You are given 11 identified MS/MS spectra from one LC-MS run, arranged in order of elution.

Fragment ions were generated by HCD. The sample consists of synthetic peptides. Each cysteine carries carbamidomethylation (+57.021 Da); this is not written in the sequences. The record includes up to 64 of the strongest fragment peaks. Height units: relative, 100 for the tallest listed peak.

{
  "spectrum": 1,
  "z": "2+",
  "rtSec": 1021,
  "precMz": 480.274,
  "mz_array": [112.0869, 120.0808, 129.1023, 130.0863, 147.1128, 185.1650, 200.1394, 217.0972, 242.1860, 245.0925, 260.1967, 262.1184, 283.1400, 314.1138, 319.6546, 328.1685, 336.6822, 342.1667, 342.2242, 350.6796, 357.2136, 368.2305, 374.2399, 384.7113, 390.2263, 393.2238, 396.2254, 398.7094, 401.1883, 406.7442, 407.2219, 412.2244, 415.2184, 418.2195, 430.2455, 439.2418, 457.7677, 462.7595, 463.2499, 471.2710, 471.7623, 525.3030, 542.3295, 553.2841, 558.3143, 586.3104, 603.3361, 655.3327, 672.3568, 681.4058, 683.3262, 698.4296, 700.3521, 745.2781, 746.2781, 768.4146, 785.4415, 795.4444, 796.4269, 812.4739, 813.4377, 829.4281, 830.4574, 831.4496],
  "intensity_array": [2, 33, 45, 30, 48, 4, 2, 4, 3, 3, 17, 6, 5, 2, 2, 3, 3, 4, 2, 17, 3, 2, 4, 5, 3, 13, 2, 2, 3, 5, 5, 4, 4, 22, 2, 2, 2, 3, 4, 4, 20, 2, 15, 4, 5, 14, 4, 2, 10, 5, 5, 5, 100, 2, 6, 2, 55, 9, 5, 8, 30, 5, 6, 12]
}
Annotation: 112.0869 R-NH3 immonium | 120.0808 F immonium | 129.1023 y1-H2O | 130.0863 y1-NH3 | 147.1128 y1 | 242.1860 y2-H2O | 245.0925 b2-NH3 | 260.1967 y2 | 262.1184 b2 | 283.1400 internal PAN | 342.1667 b6-NH3²⁺ | 350.6796 b6²⁺ | 357.2136 y3-NH3 | 374.2399 y3 | 390.2263 a3 | 396.2254 internal PANL | 398.7094 b7-NH3²⁺ | 406.7442 y7²⁺ | 407.2219 b7²⁺ | 418.2195 b3 | 439.2418 internal NRPA | 471.2710 precursor-H2O²⁺ | 471.7623 precursor-NH3²⁺ | 525.3030 y5-NH3 | 542.3295 y5 | 558.3143 a5 | 586.3104 b5 | 672.3568 a6 | 681.4058 y6-NH3 | 683.3262 b6-NH3 | 698.4296 y6 | 700.3521 b6 | 785.4415 a7 | 795.4444 y7-NH3 | 812.4739 y7 | 813.4377 b7
First choice: FNRPANLK
How sure: very high, 99%
Modified residues: none
Share of listed intensity explained: 83%
Observed mass: 958.533 Da

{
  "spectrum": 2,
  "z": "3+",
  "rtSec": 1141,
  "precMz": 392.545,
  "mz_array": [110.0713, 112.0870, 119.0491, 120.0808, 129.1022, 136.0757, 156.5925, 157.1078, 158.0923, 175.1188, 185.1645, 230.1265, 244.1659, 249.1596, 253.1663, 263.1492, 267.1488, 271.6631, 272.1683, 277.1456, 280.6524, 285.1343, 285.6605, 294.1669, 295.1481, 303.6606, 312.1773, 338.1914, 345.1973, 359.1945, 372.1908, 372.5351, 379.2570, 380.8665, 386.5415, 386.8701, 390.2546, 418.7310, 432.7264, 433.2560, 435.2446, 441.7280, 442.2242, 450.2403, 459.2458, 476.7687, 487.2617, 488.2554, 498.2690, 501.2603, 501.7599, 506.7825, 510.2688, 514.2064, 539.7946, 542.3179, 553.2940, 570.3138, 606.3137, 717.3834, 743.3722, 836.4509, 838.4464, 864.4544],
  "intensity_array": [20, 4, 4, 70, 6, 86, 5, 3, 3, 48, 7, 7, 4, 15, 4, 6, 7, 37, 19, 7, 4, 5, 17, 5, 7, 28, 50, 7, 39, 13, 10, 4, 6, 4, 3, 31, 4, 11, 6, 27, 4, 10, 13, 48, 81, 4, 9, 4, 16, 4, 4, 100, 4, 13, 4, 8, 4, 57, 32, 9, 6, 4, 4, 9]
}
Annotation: 110.0713 H immonium | 112.0870 R-NH3 immonium | 120.0808 F immonium | 136.0757 Y immonium | 156.5925 y2²⁺ | 157.1078 y1-H2O | 158.0923 y1-NH3 | 175.1188 y1 | 230.1265 y3²⁺ | 249.1596 a2 | 277.1456 b4-NH3²⁺ | 285.1343 internal HF | 285.6605 b4²⁺ | 294.1669 y2-H2O | 295.1481 y2-NH3 | 303.6606 y4²⁺ | 312.1773 y2 | 338.1914 y7³⁺ | 359.1945 b5²⁺ | 372.1908 y5²⁺ | 386.5415 precursor-H2O³⁺ | 386.8701 precursor-NH3³⁺ | 432.7264 b6²⁺ | 433.2560 b3 | 441.7280 y6-NH3²⁺ | 442.2242 y3-NH3 | 450.2403 y6²⁺ | 459.2458 y3 | 498.2690 y7-NH3²⁺ | 501.2603 b7²⁺ | 501.7599 b7²⁺ 13C | 506.7825 y7²⁺ | 542.3179 a4 | 570.3138 b4 | 606.3137 y4 | 717.3834 b5 | 743.3722 y5 | 836.4509 a6 | 864.4544 b6
First choice: YLRHFFHR
How sure: very high, 99%
Modified residues: none
Share of listed intensity explained: 80%
Observed mass: 1174.613 Da

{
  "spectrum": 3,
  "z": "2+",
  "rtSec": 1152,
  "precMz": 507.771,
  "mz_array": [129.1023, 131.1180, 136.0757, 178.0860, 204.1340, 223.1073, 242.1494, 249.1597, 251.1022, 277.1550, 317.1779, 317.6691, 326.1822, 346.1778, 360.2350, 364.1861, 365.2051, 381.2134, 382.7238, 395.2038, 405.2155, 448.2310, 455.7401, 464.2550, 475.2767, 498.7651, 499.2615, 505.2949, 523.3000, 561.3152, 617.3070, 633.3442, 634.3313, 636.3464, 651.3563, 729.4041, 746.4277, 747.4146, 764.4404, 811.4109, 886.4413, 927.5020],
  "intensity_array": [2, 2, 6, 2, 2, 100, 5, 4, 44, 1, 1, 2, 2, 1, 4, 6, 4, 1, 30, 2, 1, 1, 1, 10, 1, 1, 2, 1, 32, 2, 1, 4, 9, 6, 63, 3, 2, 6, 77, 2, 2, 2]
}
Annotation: 129.1023 y1-H2O | 136.0757 Y immonium | 204.1340 y2 | 223.1073 a2 | 242.1494 internal LQ | 249.1597 internal YL-CO | 251.1022 b2 | 277.1550 internal YL | 317.6691 y5-NH3²⁺ | 326.1822 y5²⁺ | 346.1778 b3-H2O | 360.2350 y3 | 364.1861 b3 | 382.7238 y6²⁺ | 405.2155 internal YLQ | 448.2310 internal QYR | 455.7401 y7-NH3²⁺ | 464.2550 y7²⁺ | 498.7651 precursor-H2O²⁺ | 499.2615 precursor-NH3²⁺ | 523.3000 y4 | 561.3152 internal LQYR | 634.3313 y5-NH3 | 651.3563 y5 | 747.4146 y6-NH3 | 764.4404 y6 | 811.4109 b6 | 927.5020 y7
First choice: SYLQYRGK
How sure: very high, 99%
Modified residues: none
Share of listed intensity explained: 93%
Observed mass: 1013.527 Da

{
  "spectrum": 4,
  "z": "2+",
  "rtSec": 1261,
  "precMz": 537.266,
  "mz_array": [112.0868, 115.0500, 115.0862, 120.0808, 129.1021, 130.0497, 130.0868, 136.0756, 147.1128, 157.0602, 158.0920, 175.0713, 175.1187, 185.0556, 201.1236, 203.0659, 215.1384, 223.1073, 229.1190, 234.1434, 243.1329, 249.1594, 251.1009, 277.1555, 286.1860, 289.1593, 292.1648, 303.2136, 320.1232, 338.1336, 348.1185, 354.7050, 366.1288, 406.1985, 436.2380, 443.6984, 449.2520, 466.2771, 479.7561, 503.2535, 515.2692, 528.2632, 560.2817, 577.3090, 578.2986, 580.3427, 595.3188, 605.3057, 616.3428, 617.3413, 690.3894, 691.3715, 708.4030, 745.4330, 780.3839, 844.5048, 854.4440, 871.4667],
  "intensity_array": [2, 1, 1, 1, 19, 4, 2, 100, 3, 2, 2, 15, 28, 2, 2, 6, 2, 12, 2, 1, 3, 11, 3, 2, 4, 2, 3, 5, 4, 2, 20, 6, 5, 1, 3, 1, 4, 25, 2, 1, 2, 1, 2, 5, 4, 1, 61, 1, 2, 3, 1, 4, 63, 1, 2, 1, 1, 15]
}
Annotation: 112.0868 R-NH3 immonium | 136.0756 Y immonium | 158.0920 y1-NH3 | 175.0713 a2 | 175.1187 y1 | 185.0556 b2-H2O | 203.0659 b2 | 215.1384 internal IE-CO | 223.1073 internal SY-CO | 243.1329 internal IE | 249.1594 internal YI-CO | 251.1009 internal SY | 277.1555 internal YI | 286.1860 y2-NH3 | 289.1593 y4-H2O²⁺ | 292.1648 internal YK | 303.2136 y2 | 338.1336 a3 | 348.1185 b3-H2O | 354.7050 y5²⁺ | 366.1288 b3 | 406.1985 internal YIE | 436.2380 y6²⁺ | 449.2520 y3-NH3 | 466.2771 y3 | 479.7561 y7²⁺ | 528.2632 precursor-H2O²⁺ | 577.3090 y4-H2O | 595.3188 y4 | 690.3894 y5-H2O | 691.3715 y5-NH3 | 708.4030 y5 | 854.4440 y6-NH3 | 871.4667 y6
First choice: DSYIEYKR
How sure: very high, 99%
Modified residues: none
Share of listed intensity explained: 86%
Observed mass: 1072.517 Da

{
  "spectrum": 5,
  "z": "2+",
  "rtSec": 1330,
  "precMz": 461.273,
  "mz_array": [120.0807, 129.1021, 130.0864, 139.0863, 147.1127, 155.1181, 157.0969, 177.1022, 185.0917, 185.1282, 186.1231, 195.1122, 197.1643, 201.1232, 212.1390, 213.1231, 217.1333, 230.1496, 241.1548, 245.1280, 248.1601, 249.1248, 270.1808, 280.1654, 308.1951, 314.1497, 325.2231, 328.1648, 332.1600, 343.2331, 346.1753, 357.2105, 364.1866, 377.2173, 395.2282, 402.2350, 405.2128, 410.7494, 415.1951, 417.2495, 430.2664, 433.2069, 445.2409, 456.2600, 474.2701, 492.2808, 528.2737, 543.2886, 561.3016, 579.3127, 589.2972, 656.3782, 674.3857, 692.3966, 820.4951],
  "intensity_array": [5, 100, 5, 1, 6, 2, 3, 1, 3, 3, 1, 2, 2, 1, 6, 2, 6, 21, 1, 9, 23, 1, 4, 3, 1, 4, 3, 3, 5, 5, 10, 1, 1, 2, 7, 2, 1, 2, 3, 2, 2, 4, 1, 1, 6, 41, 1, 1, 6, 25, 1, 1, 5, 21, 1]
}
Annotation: 120.0807 F immonium | 129.1021 y1-H2O | 130.0864 y1-NH3 | 147.1127 y1 | 157.0969 internal SP-CO | 185.0917 internal SP | 201.1232 internal IS | 212.1390 b2-H2O | 213.1231 b2-NH3 | 217.1333 internal PF-CO | 230.1496 b2 | 245.1280 internal PF | 248.1601 y2 | 249.1248 internal FT | 314.1497 internal SPF-H2O | 325.2231 b3-H2O | 328.1648 internal PFT-H2O | 332.1600 internal SPF | 343.2331 b3 | 346.1753 internal PFT | 377.2173 y3-H2O | 395.2282 y3 | 402.2350 y7-NH3²⁺ | 410.7494 y7²⁺ | 430.2664 b4 | 433.2069 internal SPFT | 445.2409 internal ISPF | 474.2701 y4-H2O | 492.2808 y4 | 561.3016 y5-H2O | 579.3127 y5 | 656.3782 b6-H2O | 674.3857 b6 | 692.3966 y6 | 820.4951 y7
First choice: TKISPFTK
How sure: very high, 99%
Modified residues: none
Share of listed intensity explained: 91%
Observed mass: 920.531 Da

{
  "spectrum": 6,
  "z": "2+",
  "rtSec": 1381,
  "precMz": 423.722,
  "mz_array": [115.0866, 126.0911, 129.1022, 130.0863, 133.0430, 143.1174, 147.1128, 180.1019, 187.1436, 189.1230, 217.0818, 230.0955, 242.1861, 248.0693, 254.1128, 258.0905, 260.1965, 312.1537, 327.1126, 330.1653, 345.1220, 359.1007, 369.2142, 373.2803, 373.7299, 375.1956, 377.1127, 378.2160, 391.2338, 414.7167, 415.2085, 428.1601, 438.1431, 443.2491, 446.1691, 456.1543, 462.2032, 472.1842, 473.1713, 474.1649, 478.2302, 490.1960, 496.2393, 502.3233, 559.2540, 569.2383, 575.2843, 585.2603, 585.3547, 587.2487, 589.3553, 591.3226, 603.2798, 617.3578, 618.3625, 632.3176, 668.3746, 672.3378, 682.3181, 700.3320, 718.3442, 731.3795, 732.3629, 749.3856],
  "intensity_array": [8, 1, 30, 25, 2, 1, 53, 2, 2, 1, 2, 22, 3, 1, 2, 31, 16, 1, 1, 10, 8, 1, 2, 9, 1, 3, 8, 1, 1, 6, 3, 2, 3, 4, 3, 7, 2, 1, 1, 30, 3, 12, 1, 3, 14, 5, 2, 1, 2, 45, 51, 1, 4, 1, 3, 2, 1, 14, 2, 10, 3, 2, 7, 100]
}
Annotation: 129.1022 y1-H2O | 130.0863 y1-NH3 | 133.0430 C(cam) immonium | 147.1128 y1 | 217.0818 internal SE | 230.0955 a2 | 242.1861 y2-H2O | 248.0693 internal CS | 258.0905 b2 | 260.1965 y2 | 312.1537 internal SEL-H2O | 327.1126 b3-H2O | 330.1653 internal SEL | 345.1220 b3 | 359.1007 internal CSE-H2O | 373.2803 y3 | 375.1956 y6²⁺ | 377.1127 internal CSE | 414.7167 precursor-H2O²⁺ | 415.2085 precursor-NH3²⁺ | 443.2491 internal SELL | 446.1691 a4 | 456.1543 b4-H2O | 474.1649 b4 | 490.1960 internal CSEL | 502.3233 y4 | 559.2540 a5 | 569.2383 b5-H2O | 587.2487 b5 | 589.3553 y5 | 672.3378 a6 | 682.3181 b6-H2O | 700.3320 b6 | 731.3795 y6-H2O | 732.3629 y6-NH3 | 749.3856 y6
First choice: PCSELLK
How sure: very high, 99%
Modified residues: only the fixed ones
Share of listed intensity explained: 91%
Observed mass: 845.429 Da

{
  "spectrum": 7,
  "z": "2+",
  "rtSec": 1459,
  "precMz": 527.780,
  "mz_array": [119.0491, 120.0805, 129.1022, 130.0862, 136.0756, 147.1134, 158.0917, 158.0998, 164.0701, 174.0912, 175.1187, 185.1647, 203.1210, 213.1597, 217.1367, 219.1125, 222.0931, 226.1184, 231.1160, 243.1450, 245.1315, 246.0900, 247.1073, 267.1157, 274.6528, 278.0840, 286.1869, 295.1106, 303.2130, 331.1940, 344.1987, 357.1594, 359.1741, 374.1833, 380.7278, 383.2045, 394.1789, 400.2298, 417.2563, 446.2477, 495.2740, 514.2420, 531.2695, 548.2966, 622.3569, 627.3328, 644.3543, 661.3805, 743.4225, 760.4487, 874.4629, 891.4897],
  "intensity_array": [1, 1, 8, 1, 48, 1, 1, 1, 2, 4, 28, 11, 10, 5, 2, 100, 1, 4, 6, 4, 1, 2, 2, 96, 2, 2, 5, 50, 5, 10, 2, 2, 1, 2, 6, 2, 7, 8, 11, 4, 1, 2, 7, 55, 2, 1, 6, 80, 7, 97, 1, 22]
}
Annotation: 136.0756 Y immonium | 158.0917 y1-NH3 | 175.1187 y1 | 185.1647 internal VI-CO | 203.1210 internal MV-CO | 213.1597 internal VI | 217.1367 internal IM-CO | 231.1160 internal MV | 243.1450 internal NK | 245.1315 internal IM | 246.0900 internal MN | 267.1157 a2 | 274.6528 y4²⁺ | 286.1869 y2-NH3 | 295.1106 b2 | 303.2130 y2 | 331.1940 y5²⁺ | 344.1987 internal MVI | 359.1741 internal IMN | 374.1833 internal MNK | 380.7278 y6²⁺ | 394.1789 b3 | 400.2298 y3-NH3 | 417.2563 y3 | 446.2477 y7²⁺ | 531.2695 y4-NH3 | 548.2966 y4 | 644.3543 y5-NH3 | 661.3805 y5 | 743.4225 y6-NH3 | 760.4487 y6 | 874.4629 y7-NH3 | 891.4897 y7
First choice: YMVIMNKR
How sure: very high, 99%
Modified residues: none
Share of listed intensity explained: 81%
Observed mass: 1053.545 Da

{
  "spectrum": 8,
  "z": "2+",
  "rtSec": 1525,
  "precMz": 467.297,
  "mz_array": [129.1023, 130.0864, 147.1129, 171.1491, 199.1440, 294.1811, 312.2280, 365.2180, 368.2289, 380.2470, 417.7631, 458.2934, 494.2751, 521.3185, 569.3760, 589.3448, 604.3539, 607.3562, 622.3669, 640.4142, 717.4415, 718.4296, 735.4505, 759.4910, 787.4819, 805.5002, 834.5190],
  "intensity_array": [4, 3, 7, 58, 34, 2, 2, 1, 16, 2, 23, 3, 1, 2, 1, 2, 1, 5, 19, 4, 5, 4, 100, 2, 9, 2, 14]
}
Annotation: 129.1023 y1-H2O | 130.0864 y1-NH3 | 147.1129 y1 | 171.1491 a2 | 199.1440 b2 | 294.1811 y2 | 312.2280 b3 | 365.2180 y3 | 368.2289 y6²⁺ | 417.7631 y7²⁺ | 458.2934 precursor-H2O²⁺ | 521.3185 y4 | 569.3760 b5 | 604.3539 y5-H2O | 622.3669 y5 | 640.4142 b6 | 717.4415 y6-H2O | 718.4296 y6-NH3 | 735.4505 y6 | 759.4910 a7 | 787.4819 b7 | 834.5190 y7
First choice: VVLTRAFK
How sure: very high, 99%
Modified residues: none
Share of listed intensity explained: 96%
Observed mass: 932.579 Da

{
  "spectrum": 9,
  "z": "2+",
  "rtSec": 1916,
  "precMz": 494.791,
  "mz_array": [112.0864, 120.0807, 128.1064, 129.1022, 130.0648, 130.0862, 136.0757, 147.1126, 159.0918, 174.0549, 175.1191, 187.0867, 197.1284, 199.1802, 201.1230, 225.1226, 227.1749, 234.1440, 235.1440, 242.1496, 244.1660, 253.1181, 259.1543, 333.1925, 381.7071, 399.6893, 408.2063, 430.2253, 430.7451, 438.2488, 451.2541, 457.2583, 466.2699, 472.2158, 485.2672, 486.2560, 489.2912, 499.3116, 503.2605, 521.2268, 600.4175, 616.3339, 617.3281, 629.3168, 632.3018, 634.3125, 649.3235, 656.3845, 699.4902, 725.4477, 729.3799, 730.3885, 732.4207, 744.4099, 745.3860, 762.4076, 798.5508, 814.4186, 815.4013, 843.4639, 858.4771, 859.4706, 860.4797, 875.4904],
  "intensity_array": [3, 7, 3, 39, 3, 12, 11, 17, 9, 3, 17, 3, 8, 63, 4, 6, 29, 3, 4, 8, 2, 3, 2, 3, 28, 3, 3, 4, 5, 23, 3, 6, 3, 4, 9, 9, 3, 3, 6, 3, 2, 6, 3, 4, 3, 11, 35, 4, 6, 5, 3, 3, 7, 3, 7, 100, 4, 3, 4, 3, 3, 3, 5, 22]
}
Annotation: 112.0864 R-NH3 immonium | 129.1022 y1-H2O | 130.0862 y1-NH3 | 147.1126 y1 | 159.0918 W immonium | 199.1802 a2 | 227.1749 b2 | 333.1925 y2 | 381.7071 y5²⁺ | 430.2253 internal LCR | 438.2488 y6²⁺ | 489.2912 y3 | 632.3018 y4-NH3 | 649.3235 y4 | 656.3845 b5 | 745.3860 y5-NH3 | 762.4076 y5 | 875.4904 y6
First choice: LLLCRWK
How sure: very high, 99%
Modified residues: only the fixed ones
Share of listed intensity explained: 65%
Observed mass: 987.567 Da

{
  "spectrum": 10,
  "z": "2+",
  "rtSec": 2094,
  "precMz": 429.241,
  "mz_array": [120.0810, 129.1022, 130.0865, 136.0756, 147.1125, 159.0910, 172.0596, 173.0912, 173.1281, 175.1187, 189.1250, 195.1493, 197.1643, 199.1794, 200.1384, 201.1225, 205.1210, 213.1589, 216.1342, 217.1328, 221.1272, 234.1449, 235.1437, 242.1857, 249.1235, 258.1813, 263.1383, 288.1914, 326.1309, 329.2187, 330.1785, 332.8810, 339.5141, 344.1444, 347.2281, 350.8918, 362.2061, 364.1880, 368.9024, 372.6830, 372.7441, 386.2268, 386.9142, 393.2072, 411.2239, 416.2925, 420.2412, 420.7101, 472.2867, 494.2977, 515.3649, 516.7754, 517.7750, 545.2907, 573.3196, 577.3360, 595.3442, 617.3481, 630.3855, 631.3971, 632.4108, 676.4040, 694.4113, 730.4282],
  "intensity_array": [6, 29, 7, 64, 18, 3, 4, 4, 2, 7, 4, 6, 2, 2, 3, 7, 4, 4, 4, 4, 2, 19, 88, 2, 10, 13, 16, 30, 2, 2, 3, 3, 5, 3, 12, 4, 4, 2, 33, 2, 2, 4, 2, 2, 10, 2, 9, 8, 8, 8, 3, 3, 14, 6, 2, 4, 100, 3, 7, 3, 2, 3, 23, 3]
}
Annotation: 120.0810 F immonium | 129.1022 y1-H2O | 130.0865 y1-NH3 | 136.0756 Y immonium | 147.1125 y1 | 173.1281 internal VT-CO | 201.1225 internal VT | 216.1342 y2-H2O | 221.1272 internal TF-CO | 234.1449 y2 | 235.1437 a2 | 249.1235 internal TF | 263.1383 b2 | 329.2187 y3-H2O | 347.2281 y3 | 362.2061 internal TFL | 364.1880 b3 | 494.2977 y4 | 577.3360 y5-H2O | 595.3442 y5 | 676.4040 y6-H2O | 694.4113 y6
First choice: YVTFLSK
How sure: very high, 99%
Modified residues: none
Share of listed intensity explained: 64%
Observed mass: 856.467 Da

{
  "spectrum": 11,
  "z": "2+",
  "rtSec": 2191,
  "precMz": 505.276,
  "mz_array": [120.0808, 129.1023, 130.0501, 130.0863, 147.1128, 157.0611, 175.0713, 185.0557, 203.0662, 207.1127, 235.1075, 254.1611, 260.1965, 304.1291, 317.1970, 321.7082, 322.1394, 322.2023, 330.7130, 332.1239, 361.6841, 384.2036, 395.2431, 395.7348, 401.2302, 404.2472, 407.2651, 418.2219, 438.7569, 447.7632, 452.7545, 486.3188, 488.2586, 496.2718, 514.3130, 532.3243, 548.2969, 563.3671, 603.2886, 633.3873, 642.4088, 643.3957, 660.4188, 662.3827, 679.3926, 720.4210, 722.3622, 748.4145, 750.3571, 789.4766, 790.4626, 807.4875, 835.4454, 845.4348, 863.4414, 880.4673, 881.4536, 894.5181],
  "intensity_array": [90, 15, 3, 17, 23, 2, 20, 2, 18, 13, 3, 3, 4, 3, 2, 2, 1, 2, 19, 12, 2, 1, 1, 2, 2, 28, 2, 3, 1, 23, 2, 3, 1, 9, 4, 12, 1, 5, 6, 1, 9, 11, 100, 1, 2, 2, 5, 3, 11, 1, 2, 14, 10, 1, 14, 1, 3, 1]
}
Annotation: 120.0808 F immonium | 129.1023 y1-H2O | 130.0863 y1-NH3 | 147.1128 y1 | 175.0713 a2 | 185.0557 b2-H2O | 203.0662 b2 | 207.1127 internal SF-CO | 235.1075 internal SF | 254.1611 internal PR | 260.1965 y2 | 322.1394 a3 | 322.2023 y5-NH3²⁺ | 330.7130 y5²⁺ | 332.1239 b3-H2O | 395.7348 y6-NH3²⁺ | 401.2302 internal FPR | 404.2472 y6²⁺ | 407.2651 y3 | 438.7569 y7-H2O²⁺ | 447.7632 y7²⁺ | 488.2586 internal SFPR | 496.2718 precursor-H2O²⁺ | 514.3130 internal PRFL | 548.2969 internal FPRF | 563.3671 y4 | 603.2886 b5 | 643.3957 y5-NH3 | 660.4188 y5 | 722.3622 a6 | 750.3571 b6 | 790.4626 y6-NH3 | 807.4875 y6 | 835.4454 a7 | 845.4348 b7-H2O | 863.4414 b7 | 894.5181 y7
First choice: DSFPRFLK
How sure: very high, 99%
Modified residues: none
Share of listed intensity explained: 89%
Observed mass: 1008.537 Da